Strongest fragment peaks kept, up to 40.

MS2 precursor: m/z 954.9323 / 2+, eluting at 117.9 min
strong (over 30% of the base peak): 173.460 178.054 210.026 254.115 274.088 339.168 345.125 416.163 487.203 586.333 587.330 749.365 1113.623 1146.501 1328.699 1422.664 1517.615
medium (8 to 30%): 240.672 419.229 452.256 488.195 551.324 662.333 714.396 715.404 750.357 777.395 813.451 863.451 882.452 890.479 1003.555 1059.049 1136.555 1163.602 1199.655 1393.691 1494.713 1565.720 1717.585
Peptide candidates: {"[Delta:H(2)C(2)]-SC[Carbamidomethyl]AAAGTEC[Carbamidomethyl]LISGWGNTK": 0.40}
Matched peaks: 419.229 = y4, 662.333 = y6, 749.365 = y7, 274.088 = b2, 345.125 = b3, 416.163 = b4, 487.203 = b5

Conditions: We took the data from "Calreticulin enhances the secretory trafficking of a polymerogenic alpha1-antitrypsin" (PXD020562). Taxon: Homo sapiens. Experimental condition: strain: Huh7.5; material: hepatoma cells; treatment: transfected with eYFP-ATZ; extract: GFP-Trap pull-down of eYFP-ATZ. Cleaved with trypsin. The experiment used HCD for fragmentation.